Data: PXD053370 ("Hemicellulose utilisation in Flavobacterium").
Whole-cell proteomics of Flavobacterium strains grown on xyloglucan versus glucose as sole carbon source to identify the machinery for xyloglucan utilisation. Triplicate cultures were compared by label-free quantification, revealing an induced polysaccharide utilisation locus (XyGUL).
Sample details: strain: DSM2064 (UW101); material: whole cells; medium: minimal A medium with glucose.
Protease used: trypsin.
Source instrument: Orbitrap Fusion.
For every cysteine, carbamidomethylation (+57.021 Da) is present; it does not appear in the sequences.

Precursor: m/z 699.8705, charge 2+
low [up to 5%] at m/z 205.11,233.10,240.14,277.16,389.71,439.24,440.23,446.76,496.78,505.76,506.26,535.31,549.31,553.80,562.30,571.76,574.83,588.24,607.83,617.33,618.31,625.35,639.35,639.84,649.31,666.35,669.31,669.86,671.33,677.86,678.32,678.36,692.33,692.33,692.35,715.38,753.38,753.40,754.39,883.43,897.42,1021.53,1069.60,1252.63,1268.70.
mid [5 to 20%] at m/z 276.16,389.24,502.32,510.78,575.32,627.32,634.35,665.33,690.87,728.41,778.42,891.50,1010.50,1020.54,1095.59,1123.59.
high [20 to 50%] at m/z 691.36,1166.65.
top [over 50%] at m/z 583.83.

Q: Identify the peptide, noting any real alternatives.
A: MTPGQRPELIEK, probability 0.99

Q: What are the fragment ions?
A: {"y10++": 583.83, "y10": 1166.65, "precursor-NH3++": 691.36, "precursor-H2O++": 690.87, "y11++": 634.35, "b10": 1123.59, "y2": 276.16, "y10-NH3++": 575.32, "b9": 1010.50, "y3": 389.24, "y6": 728.41, "y4": 502.32, "a10": 1095.59, "int. PGQRPE": 665.33, "b8": 897.42, "b11": 1252.63, "b6": 671.33, "b10++": 562.30, "y9": 1069.60, "y11-H2O++": 625.35, "y10-H2O++": 574.83, "b11-NH3++": 618.31, "y9++": 535.31, "b9++ iso1": 506.26, "int. PGQR": 439.24, "b9++": 505.76}

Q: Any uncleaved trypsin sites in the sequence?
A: No missed sites.

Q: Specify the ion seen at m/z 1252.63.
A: m/z: 1252.63 | Ion: b11 | Description: the first 11 residues (MTPGQRPELIE), charge 1+

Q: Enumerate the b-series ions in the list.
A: b6, b8, b9, b10 and b11.

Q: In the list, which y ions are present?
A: y2, y3, y4, y6, y9, y10 and y11.